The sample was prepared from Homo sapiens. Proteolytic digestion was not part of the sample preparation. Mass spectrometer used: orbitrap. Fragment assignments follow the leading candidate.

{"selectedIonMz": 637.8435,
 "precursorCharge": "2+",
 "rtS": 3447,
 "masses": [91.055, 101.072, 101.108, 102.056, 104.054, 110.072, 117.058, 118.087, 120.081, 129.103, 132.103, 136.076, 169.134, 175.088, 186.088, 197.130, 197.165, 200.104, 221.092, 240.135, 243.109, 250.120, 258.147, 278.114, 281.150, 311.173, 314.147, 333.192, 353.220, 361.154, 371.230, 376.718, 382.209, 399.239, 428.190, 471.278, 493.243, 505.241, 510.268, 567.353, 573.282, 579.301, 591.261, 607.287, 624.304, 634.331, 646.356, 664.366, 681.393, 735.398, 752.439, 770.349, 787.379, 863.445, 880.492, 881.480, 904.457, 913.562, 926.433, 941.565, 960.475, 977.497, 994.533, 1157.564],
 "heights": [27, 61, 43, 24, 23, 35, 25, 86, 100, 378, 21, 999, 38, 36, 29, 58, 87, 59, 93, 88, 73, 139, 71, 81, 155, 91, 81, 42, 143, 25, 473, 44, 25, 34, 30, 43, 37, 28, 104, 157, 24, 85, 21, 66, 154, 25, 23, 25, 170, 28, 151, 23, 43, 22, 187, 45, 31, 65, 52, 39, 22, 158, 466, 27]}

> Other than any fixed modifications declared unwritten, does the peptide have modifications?
Modifications to report: none.

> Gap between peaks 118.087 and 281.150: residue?
That is a gap of 163.063, so it matches tyrosine (Y) (residue mass 163.063).

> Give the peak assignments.
101.07 -> imm(Q), 101.11 -> a1, 102.06 -> imm(E), 118.09 -> y1, 136.08 -> imm(Y), 169.13 -> int PV-CO, 186.09 -> int NA, 197.13 -> int PV, 200.10 -> int AQ, 240.14 -> b2-H2O, 243.11 -> int QN, 250.12 -> int NY-CO, 258.15 -> b2, 278.11 -> int NY, 281.15 -> y2, 311.17 -> int PVN, 314.15 -> int NAQ, 353.22 -> b3-H2O, 371.23 -> b3, 376.72 -> b7 2+, 382.21 -> int PVNA, 428.19 -> int NAQN, 505.24 -> y4-H2O, 510.27 -> int PVNAQ, 567.35 -> b5, 579.30 -> b10 2+, 664.37 -> b6-NH3, 681.39 -> b6, 735.40 -> b7-NH3, 752.44 -> b7, 880.49 -> b8, 904.46 -> y8, 977.50 -> b9-NH3, 994.53 -> b9

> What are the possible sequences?
KELPVNAQNYV (very strong)

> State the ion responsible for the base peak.
You are looking at imm(Y) at m/z 136.076, which corresponds to the immonium ion of tyrosine.